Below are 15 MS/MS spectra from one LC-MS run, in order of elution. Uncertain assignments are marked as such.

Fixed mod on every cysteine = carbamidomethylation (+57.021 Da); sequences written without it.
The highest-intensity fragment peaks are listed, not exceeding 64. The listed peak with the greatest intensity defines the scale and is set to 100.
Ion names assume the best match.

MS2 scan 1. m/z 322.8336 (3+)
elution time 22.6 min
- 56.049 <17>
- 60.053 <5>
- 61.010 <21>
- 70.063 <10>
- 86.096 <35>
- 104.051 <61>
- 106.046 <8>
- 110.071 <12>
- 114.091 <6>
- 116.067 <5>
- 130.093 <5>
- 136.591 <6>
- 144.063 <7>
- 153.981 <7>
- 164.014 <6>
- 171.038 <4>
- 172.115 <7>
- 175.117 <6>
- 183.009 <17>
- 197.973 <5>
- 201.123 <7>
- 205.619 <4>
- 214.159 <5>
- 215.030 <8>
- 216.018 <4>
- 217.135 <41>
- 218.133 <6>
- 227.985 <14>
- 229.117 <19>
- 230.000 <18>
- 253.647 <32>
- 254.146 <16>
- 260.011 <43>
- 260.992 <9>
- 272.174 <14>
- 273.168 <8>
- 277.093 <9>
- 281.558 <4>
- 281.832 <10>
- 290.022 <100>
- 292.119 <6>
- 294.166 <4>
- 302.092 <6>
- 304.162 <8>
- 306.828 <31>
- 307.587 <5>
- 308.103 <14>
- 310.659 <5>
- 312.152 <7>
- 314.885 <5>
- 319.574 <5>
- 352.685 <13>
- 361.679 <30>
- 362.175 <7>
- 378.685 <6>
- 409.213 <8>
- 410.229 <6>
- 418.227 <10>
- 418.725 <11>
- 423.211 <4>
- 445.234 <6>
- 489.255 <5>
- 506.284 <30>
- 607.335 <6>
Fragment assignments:
imm. M 104.051
a_2 217.135
imm. L/I 86.096
y_4²⁺ 253.647
y_6²⁺ 361.679
y_4 506.284
y_2 272.174
y_6-H2O²⁺ 352.685
imm. H 110.071
y_7²⁺ 13C 418.725
y_7²⁺ 418.227
imm. P 70.063
y_5 607.335
y_1 175.117
y_2²⁺ 136.591
y_4-NH3 489.255
Interpretation: MIDTPHPR
Conf.: 99%

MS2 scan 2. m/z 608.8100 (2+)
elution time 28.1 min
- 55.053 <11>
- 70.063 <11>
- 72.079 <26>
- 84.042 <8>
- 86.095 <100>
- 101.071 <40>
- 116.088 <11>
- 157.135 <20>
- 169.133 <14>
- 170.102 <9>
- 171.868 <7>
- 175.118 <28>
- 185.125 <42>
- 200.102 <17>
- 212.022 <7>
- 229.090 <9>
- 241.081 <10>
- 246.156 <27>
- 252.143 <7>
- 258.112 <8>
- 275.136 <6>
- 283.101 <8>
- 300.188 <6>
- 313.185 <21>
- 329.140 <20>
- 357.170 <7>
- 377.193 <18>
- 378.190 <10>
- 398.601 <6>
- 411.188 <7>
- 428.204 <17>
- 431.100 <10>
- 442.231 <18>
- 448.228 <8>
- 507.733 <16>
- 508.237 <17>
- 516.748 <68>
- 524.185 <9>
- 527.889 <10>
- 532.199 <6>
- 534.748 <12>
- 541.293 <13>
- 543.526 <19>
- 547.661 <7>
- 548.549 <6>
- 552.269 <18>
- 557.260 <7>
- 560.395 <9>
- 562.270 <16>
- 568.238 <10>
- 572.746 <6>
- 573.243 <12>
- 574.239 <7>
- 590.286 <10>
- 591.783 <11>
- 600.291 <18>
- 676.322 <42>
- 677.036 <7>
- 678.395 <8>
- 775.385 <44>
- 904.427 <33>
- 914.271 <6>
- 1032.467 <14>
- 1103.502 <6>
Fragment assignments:
imm. L/I 86.095
y_9²⁺ 516.748
y_7 775.385
y_6 676.322
b_2 185.125
imm. Q 101.071
y_8 904.427
y_1 175.118
y_2 246.156
imm. V 72.079
b_3 313.185
a_2 157.135
y_10²⁺ 552.269
prec-NH3²⁺ 600.291
y_3 377.193
b_4 442.231
y_9-NH3²⁺ 508.237
AQ internal 200.102
y_5 562.270
y_9-H2O²⁺ 507.733
b_5 541.293
NN internal 229.090
y_4 448.228
Interpretation: IAQEVNNAMAR
Conf.: 99%

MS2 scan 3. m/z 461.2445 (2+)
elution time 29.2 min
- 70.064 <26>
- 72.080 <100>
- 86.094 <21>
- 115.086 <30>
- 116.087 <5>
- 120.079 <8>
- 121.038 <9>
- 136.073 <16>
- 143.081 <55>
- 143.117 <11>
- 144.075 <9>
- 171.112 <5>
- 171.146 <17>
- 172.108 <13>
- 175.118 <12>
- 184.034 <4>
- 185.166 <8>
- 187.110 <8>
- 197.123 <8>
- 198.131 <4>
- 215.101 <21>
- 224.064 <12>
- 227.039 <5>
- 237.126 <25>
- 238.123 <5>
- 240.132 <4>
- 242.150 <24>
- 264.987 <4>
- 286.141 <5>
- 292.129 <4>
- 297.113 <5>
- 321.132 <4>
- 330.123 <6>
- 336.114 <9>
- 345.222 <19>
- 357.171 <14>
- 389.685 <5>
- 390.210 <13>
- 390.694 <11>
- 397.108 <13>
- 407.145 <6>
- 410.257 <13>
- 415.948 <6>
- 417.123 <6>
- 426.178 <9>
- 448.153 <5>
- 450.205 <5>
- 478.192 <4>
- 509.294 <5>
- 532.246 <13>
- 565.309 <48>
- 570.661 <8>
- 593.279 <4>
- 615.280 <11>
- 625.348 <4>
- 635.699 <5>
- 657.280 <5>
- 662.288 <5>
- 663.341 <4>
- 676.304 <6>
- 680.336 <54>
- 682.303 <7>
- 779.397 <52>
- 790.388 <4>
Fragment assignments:
imm. V 72.080
b_2 143.081
y_6 680.336
y_7 779.397
y_5 565.309
a_2 115.086
b_3 242.150
VD internal 215.101
y_3 345.222
imm. Y 136.073
b_4 357.171
y_7²⁺ 390.210
y_1 175.118
AV-CO internal 143.117
AVD internal 286.141
AV internal 171.112
GYA internal 292.129
Interpretation: AAVDGYAVR
Conf.: 98%

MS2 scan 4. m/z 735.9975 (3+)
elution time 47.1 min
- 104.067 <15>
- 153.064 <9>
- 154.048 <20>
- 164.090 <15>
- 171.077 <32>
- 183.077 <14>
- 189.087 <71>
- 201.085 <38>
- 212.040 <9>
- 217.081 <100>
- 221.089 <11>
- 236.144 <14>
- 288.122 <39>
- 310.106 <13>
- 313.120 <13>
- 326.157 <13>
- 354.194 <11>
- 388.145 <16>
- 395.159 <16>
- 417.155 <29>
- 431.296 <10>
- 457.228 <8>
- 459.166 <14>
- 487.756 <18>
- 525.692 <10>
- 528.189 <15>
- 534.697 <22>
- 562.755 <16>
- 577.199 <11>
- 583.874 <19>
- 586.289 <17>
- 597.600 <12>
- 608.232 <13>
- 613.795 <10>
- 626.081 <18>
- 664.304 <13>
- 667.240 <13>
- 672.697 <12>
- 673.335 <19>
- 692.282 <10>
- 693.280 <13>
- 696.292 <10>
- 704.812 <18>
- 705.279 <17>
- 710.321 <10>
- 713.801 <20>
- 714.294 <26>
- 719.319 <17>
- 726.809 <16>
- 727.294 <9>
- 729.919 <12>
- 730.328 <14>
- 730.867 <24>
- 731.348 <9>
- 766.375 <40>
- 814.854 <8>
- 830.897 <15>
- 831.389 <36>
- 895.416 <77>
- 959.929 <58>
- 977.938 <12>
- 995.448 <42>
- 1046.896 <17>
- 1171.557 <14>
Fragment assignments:
b_2 217.081
y_15²⁺ 895.416
a_2 189.087
y_16²⁺ 959.929
y_17²⁺ 995.448
y_13²⁺ 766.375
b_3 288.122
b_4 417.155
y_12²⁺ 730.867
y_11²⁺ 673.335
y_8²⁺ 487.756
b_5-H2O 528.189
y_14²⁺ 830.897
prec-NH3³⁺ 730.328
Interpretation: SEAEEEADELESERLQEGR
Conf.: 90%

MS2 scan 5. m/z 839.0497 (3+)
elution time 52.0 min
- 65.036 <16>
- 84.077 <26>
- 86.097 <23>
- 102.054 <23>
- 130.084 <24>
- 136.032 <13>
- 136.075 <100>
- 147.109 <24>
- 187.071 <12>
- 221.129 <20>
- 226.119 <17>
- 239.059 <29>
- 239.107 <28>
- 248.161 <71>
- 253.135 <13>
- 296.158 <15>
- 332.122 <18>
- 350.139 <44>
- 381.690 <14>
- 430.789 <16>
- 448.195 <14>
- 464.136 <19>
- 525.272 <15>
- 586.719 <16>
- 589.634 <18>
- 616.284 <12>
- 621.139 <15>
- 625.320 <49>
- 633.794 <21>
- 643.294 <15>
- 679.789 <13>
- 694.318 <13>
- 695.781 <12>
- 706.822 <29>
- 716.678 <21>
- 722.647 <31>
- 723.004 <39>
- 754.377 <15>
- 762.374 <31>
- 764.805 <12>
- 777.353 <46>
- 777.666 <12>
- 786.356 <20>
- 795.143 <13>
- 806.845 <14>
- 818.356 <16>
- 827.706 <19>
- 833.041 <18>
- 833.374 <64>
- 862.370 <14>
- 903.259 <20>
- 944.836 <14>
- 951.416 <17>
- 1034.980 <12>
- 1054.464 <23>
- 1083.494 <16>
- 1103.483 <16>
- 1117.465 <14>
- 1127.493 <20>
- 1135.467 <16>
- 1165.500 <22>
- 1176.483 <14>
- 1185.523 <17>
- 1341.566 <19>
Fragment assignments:
imm. Y 136.075
y_2 248.161
prec-NH3³⁺ 833.374
y_5 625.320
b_3 350.139
y_6 762.374
y_12²⁺ 706.822
y_1-NH3 130.084
y_8 1054.464
imm. E 102.054
imm. L/I 86.097
y_10-H2O²⁺ 633.794
b_3-H2O 332.122
prec-H2O³⁺ 833.041
b_10 1103.483
y_19²⁺ 1083.494
y_6²⁺ 381.690
b_21-NH3²⁺ 1176.483
b_12²⁺ 616.284
b_2 187.071
y_18²⁺ 1034.980
Interpretation: DAYPDKGNLEAGETYEHTFETK
Conf.: 90%

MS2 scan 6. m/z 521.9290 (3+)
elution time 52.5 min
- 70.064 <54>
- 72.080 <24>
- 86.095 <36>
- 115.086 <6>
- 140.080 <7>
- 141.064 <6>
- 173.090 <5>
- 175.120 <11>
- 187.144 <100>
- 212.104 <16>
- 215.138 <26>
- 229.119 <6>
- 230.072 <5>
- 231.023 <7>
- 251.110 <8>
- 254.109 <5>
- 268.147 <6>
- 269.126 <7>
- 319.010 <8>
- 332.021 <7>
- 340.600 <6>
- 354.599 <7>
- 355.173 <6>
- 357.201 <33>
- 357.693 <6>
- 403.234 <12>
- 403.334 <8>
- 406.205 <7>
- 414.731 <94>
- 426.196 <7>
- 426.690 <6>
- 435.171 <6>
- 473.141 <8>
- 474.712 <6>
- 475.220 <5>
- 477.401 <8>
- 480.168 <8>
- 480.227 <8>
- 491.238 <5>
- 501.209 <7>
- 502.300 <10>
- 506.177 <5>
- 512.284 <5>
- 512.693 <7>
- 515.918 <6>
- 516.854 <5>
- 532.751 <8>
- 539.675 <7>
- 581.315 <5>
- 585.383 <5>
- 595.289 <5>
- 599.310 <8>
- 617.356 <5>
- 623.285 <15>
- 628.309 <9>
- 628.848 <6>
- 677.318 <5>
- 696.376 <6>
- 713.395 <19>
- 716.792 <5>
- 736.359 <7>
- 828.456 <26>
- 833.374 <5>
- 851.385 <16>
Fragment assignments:
imm. P 70.064
imm. L/I 86.095
y_6²⁺ 357.201
imm. V 72.080
y_6 713.395
b_8 851.385
b_6 623.285
y_3 403.234
y_1 175.120
y_4 502.300
y_5-NH3 599.310
b_7 736.359
y_7-NH3²⁺ 406.205
b_8²⁺ 426.196
prec-H2O³⁺ 515.918
y_6-NH3 696.376
a_2 115.086
a_6 595.289
b_8-H2O 833.374
Interpretation: AADHLDIDPNVVER
Conf.: 90%

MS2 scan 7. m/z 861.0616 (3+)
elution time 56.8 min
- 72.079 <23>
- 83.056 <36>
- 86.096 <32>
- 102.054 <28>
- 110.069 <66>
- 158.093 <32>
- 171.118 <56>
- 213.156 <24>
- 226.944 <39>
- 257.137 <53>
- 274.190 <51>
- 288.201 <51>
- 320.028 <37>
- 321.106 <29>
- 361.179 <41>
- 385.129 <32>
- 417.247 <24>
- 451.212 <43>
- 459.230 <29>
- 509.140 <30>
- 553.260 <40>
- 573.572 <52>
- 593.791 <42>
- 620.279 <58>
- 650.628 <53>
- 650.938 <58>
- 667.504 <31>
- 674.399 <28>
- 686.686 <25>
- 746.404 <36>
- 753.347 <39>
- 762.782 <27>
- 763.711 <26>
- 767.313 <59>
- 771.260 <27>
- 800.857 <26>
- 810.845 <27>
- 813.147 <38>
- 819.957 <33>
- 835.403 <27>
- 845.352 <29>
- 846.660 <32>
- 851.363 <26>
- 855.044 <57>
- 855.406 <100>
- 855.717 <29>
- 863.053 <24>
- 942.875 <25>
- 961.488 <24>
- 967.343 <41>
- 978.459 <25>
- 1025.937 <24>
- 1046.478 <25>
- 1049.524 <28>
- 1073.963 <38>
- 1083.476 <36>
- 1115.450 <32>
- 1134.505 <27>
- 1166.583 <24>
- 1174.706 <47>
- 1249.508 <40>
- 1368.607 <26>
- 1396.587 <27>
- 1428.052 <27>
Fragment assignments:
imm. H 110.069
b_12²⁺ 767.313
prec-H2O³⁺ 855.044
y_2 288.201
b_10 1249.508
b_18-H2O²⁺ 1073.963
y_6 746.404
imm. L/I 86.096
y_1-NH3 158.093
b_14-H2O²⁺ 845.352
imm. E 102.054
b_13²⁺ 810.845
b_11 1396.587
y_8 961.488
y_3 417.247
imm. V 72.079
Interpretation: VADRPEEYCEFHSSQITDELR
Conf.: 90%

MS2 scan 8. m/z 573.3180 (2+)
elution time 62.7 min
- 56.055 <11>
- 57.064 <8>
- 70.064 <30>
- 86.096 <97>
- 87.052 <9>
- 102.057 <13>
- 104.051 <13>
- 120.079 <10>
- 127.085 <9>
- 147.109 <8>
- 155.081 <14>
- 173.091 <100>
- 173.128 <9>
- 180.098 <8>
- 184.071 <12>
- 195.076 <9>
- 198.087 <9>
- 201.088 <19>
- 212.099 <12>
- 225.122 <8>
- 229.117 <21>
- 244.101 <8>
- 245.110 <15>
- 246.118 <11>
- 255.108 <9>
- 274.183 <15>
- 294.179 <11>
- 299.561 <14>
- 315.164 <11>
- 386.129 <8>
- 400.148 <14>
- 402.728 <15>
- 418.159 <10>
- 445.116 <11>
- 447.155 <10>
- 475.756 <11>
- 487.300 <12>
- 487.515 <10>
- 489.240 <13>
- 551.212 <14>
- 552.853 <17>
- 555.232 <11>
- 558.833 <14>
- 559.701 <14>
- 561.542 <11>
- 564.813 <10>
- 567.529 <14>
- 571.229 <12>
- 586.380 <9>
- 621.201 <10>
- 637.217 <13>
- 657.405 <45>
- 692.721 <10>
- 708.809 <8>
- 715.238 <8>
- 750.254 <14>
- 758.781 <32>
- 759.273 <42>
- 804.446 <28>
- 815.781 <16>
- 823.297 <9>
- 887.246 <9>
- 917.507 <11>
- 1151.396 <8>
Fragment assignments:
imm. L/I 86.096
y_6 657.405
y_7 804.446
b_2 229.117
y_2 274.183
y_7²⁺ 402.728
b_4 489.240
imm. M 104.051
y_4 487.300
y_8 917.507
prec-NH3²⁺ 564.813
Interpretation: IDIM(ox)GINVVR
Conf.: 90%

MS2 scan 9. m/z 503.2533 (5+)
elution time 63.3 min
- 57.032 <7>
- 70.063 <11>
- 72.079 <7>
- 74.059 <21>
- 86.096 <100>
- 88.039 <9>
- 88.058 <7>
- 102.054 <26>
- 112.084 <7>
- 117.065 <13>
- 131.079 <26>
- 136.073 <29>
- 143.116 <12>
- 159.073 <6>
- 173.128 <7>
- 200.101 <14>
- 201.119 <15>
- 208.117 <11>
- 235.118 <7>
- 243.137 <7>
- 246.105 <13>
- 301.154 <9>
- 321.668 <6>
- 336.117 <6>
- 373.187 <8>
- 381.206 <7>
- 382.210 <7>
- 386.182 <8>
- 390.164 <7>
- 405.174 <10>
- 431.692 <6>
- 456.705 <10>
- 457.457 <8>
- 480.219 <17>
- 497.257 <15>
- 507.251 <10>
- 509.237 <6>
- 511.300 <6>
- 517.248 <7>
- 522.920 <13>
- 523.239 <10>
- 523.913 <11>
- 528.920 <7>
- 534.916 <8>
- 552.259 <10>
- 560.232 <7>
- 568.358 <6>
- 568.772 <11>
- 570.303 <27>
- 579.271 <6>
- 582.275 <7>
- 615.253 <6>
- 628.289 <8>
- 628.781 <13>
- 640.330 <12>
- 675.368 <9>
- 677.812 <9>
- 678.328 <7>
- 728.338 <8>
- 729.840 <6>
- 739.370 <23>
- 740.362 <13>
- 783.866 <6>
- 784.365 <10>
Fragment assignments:
imm. L/I 86.096
imm. Y 136.073
imm. E 102.054
y_6 739.370
imm. T 74.059
SGT internal 246.105
a_2 143.116
b_7-H2O 640.330
imm. P 70.063
y_13-NH3²⁺ 13C 784.365
y_14³⁺ 552.259
imm. D 88.039
y_11²⁺ 677.812
y_10²⁺ 628.289
y_12²⁺ 728.338
imm. V 72.079
imm. R-NH3 112.084
y_13-NH3²⁺ 783.866
Interpretation: LGLSGTELSAQTVTYHDPCHLGR
Conf.: 60%

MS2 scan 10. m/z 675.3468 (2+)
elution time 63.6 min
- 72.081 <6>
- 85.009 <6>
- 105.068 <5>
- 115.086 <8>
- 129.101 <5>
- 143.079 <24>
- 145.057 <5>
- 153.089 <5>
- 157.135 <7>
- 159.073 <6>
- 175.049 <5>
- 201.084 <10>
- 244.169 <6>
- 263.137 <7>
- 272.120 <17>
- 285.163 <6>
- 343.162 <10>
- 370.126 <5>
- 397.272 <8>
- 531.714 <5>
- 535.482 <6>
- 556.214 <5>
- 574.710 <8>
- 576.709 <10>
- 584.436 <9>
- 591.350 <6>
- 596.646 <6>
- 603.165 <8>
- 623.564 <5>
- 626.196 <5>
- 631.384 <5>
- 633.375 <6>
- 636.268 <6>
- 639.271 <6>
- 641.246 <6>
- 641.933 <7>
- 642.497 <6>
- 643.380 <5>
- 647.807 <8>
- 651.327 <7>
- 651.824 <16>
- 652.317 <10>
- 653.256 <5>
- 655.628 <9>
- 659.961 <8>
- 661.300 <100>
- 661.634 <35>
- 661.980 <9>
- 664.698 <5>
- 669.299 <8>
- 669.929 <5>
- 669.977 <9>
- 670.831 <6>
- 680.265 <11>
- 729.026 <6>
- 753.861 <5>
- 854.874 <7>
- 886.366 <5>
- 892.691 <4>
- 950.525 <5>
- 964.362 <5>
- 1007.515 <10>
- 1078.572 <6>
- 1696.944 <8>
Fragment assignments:
b_2 143.079
b_3 272.120
b_4 343.162
y_9 1007.515
a_2 115.086
imm. V 72.081
y_10 1078.572
y_1-H2O 129.101
y_8 950.525
Interpretation: AAEAGYDVLALEK
Conf.: 90%

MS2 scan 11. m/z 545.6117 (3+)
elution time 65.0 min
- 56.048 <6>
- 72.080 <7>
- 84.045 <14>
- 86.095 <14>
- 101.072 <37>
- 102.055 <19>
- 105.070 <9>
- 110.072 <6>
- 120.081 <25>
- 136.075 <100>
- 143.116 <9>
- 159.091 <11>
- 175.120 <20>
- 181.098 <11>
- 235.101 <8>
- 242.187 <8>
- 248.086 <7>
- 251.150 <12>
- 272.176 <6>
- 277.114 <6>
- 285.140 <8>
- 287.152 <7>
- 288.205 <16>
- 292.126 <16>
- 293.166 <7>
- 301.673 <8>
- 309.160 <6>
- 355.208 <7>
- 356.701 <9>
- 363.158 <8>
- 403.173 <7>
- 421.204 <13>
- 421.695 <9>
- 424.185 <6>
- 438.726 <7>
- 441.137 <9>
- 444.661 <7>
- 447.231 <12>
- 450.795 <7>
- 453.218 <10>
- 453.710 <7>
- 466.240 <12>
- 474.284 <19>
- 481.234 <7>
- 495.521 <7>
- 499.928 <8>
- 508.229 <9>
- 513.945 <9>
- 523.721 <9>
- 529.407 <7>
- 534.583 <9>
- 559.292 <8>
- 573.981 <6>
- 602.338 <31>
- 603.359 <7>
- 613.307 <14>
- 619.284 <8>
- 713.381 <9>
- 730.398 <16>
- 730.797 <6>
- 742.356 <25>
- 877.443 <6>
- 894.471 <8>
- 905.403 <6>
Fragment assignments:
imm. Y 136.075
imm. Q 101.072
y_4 602.338
b_6 742.356
imm. F 120.081
y_1 175.120
y_3 474.284
imm. E 102.055
YQ internal 292.126
y_2 288.205
y_5 730.398
imm. E-H2O 84.045
b_5 613.307
imm. L/I 86.095
b_2 251.150
b_4 466.240
y_6²⁺ 447.231
imm. W 159.091
b_7²⁺ 453.218
y_5-NH3 713.381
b_8-H2O²⁺ 508.229
y_4²⁺ 301.673
y_4-NH3²⁺ 293.166
y_6-NH3²⁺ 438.726
b_7 905.403
imm. H 110.072
Interpretation: LHSQFEYQQWIR
Conf.: 99%

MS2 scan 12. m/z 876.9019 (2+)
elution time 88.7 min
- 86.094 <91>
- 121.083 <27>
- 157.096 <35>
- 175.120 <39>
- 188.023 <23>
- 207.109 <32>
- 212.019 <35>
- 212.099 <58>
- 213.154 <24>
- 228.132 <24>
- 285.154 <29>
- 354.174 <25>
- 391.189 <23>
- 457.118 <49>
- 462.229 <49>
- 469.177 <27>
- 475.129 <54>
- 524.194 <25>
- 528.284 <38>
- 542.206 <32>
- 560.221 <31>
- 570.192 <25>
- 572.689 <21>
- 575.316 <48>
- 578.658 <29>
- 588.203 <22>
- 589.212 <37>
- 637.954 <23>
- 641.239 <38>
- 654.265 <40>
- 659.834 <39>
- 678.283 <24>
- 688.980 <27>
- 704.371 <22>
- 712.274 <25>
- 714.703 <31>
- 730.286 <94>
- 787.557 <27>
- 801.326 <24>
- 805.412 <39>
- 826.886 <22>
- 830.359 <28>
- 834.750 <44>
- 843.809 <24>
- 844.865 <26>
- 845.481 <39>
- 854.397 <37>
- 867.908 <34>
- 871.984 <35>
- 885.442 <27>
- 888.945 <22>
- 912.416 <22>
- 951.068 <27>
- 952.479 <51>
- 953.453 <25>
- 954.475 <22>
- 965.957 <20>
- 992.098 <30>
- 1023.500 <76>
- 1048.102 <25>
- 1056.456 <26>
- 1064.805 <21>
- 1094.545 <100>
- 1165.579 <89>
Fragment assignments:
y_10 1094.545
b_7 730.286
imm. L/I 86.094
y_11 1165.579
y_9 1023.500
b_4 475.129
y_8 952.479
b_4-H2O 457.118
y_4 462.229
y_5 575.316
y_1 175.120
y_7 805.412
b_6-H2O 641.239
prec-H2O²⁺ 867.908
a_5 560.221
b_7-H2O 712.274
b_8 801.326
y_3 391.189
b_5 588.203
Interpretation: EDDDIAAAFTEIASER
Conf.: 99%

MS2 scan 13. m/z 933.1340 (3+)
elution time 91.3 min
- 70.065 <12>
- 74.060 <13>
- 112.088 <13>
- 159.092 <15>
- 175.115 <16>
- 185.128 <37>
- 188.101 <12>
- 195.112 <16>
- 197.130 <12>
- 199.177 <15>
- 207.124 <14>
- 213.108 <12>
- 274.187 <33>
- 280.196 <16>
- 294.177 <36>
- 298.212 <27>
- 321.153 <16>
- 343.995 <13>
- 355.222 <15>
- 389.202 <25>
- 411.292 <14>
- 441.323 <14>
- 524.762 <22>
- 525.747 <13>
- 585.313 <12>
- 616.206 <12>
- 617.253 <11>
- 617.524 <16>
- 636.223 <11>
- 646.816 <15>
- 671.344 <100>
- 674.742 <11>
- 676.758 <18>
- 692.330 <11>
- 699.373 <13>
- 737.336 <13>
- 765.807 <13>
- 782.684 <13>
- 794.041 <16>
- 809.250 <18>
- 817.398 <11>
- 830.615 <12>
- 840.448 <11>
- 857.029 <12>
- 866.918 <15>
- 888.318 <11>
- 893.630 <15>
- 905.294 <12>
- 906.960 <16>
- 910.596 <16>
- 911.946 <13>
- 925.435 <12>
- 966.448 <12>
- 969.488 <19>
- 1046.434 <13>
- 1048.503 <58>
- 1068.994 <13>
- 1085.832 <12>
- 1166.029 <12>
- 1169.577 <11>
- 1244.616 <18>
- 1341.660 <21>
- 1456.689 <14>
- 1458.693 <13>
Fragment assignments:
y_12²⁺ 671.344
y_9 1048.503
b_2 185.128
y_2 274.187
b_3 298.212
y_9²⁺ 524.762
y_12 1341.660
b_9 969.488
y_11 1244.616
y_3²⁺ 195.112
imm. W 159.092
b_14 1456.689
b_4 411.292
imm. T 74.060
imm. R-NH3 112.088
imm. P 70.065
b_8 840.448
Interpretation: AILLGWDAETNTGNPPVPNDYVADVR
Conf.: 90%

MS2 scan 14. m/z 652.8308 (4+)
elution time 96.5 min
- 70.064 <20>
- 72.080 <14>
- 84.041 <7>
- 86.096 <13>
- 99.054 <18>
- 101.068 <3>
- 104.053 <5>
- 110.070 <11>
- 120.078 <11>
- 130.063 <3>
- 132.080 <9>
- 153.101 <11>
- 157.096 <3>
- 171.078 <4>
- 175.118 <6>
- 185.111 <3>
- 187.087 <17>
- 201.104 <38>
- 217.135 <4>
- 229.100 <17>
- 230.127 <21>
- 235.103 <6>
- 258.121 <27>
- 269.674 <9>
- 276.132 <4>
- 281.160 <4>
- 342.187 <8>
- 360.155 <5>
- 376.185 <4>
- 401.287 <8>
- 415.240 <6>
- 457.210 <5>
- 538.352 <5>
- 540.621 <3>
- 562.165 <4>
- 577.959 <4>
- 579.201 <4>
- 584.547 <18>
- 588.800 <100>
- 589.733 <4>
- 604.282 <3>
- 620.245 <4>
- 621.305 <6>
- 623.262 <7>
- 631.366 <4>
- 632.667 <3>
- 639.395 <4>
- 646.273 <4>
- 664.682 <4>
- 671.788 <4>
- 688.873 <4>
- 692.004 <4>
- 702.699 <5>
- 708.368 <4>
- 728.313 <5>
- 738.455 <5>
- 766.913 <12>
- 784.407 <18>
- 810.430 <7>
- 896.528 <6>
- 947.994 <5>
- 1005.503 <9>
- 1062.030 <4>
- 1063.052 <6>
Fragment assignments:
b_2 258.121
a_2 230.127
imm. P 70.064
y_21³⁺ 784.407
imm. V 72.080
imm. L/I 86.096
y_14²⁺ 766.913
imm. F 120.078
imm. H 110.070
y_4²⁺ 269.674
y_18²⁺ 1005.503
y_3 401.287
PML internal 342.187
y_15²⁺ 810.430
y_1 175.118
y_8 896.528
y_6 738.455
PMLD internal 457.210
imm. M 104.053
y_4 538.352
y_17²⁺ 947.994
y_12²⁺ 688.873
y_19²⁺ 1062.030
y_5 639.395
y_19³⁺ 708.368
y_11²⁺ 631.366
LDF internal 376.185
y_15³⁺ 540.621
PMLDF internal 604.282
Interpretation: AWPMLDFQSGVDDHLTGVTHIIR
Conf.: 99%

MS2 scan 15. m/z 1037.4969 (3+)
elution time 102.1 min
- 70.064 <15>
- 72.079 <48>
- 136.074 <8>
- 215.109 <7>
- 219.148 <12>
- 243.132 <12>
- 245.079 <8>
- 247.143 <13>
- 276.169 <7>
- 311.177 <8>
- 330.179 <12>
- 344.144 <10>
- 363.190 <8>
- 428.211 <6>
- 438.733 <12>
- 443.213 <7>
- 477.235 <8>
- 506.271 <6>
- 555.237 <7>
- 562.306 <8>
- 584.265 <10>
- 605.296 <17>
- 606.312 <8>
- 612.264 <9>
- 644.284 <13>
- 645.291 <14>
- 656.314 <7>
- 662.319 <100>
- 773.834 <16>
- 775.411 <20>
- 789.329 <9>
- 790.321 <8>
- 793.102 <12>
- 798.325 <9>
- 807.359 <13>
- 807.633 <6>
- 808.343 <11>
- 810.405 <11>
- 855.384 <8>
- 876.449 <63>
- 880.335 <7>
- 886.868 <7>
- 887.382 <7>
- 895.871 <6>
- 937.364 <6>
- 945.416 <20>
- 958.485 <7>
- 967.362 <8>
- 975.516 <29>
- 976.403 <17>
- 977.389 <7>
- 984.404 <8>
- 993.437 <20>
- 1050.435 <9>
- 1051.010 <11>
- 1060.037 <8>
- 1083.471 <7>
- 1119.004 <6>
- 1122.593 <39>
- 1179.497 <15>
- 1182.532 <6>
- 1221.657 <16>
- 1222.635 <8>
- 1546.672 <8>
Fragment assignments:
y_6 662.319
y_8 876.449
imm. V 72.079
y_10 1122.593
y_9 975.516
y_7 775.411
b_8 993.437
b_8-NH3 976.403
y_5 605.296
y_11 1221.657
imm. P 70.064
b_10 1179.497
y_6-NH3 645.291
VF internal 247.143
b_7 807.359
b_6 644.284
b_2 243.132
VF-CO internal 219.148
y_8²⁺ 438.733
y_20-NH3²⁺ 1051.010
VDE internal 344.144
b_9 1050.435
b_7-H2O 789.329
b_7-NH3 790.321
imm. Y 136.074
b_14 1546.672
y_4 477.235
VDEV internal 443.213
y_9-NH3 958.485
y_2 276.169
PNVDE internal 555.237
b_4 428.211
Interpretation: LEANTDYWGEGPNVDEVVFVTIGQNSTR
Conf.: 99%

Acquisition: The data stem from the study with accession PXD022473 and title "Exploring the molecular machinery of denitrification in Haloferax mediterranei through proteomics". Derived from Haloferax mediterranei ATCC 33500. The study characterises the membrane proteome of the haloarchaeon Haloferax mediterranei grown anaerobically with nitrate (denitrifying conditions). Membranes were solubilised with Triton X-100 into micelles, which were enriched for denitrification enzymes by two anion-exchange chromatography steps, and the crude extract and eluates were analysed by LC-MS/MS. Sample details: strain: R-4 (ATCC 33500); material: membrane fraction (detergent micelles); genotype: wild type; treatment: anaerobic with 50 mM nitrate (denitrifying); time: 6 days anaerobic incubation; medium: 20% salt water with 0.5% yeast extract; extract: Triton X-100 solubilised membrane proteins; method: reversed-phase peptide LC, positive ESI QTOF, Auto MS/MS. Proteins were proteolysed with trypsin. The peptide ions were fragmented by CID.